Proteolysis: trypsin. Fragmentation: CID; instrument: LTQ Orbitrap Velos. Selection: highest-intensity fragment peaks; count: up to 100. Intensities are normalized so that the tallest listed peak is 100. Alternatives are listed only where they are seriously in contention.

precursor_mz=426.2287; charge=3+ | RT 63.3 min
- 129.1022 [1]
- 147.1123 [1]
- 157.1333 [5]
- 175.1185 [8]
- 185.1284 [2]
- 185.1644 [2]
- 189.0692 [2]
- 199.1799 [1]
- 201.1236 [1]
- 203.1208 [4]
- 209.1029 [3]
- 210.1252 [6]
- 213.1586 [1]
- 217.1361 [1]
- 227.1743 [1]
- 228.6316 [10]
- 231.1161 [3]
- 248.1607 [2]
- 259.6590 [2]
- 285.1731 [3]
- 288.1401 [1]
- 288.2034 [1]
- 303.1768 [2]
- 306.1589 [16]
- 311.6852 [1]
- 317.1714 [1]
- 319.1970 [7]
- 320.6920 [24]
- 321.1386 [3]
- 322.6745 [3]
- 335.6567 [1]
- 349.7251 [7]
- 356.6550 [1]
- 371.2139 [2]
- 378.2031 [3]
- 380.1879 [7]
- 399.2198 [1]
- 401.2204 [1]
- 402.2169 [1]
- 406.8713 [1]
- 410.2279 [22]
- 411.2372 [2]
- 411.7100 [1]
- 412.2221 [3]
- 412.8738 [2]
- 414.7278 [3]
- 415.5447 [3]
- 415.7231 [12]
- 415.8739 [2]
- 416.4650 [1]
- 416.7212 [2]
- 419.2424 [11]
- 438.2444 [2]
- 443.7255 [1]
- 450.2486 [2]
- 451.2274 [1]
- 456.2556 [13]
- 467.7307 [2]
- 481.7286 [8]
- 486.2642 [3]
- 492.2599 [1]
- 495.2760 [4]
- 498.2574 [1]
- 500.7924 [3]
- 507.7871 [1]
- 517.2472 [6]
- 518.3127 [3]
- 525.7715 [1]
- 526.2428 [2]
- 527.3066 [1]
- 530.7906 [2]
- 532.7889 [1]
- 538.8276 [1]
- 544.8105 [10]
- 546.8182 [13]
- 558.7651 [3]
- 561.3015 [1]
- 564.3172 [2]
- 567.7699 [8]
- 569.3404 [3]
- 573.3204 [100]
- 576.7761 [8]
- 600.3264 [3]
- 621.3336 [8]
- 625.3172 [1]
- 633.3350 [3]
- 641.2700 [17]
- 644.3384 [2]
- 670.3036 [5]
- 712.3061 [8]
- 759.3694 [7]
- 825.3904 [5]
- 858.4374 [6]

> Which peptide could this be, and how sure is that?
MGVKVQ[+0.9840]DVIMR - 0.98

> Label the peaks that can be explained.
{"y1": 175.1185, "y2": 306.1589, "y3": 419.2424, "y3(2+)": 210.1252, "y4": 518.3127, "y4(2+)": 259.6590, "y5": 633.3350, "y5(2+)": 317.1714, "y8(2+)": 495.2760, "y9(2+)": 544.8105, "y10(2+)": 573.3204, "b2": 189.0692, "b3": 288.1401, "b6": 644.3384, "b6(2+)": 322.6745, "b7": 759.3694, "b7(2+)": 380.1879, "b8": 858.4374, "b9(2+)": 486.2642, "y3-NH3": 402.2169, "y10-H2O(2+)": 564.3172, "int VI-CO": 185.1644, "int VI": 213.1586}

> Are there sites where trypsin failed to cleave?
Yes: after K4 (1 in all).

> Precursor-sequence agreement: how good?
Error in ppm: -2.8 (calculated m/z 426.2299).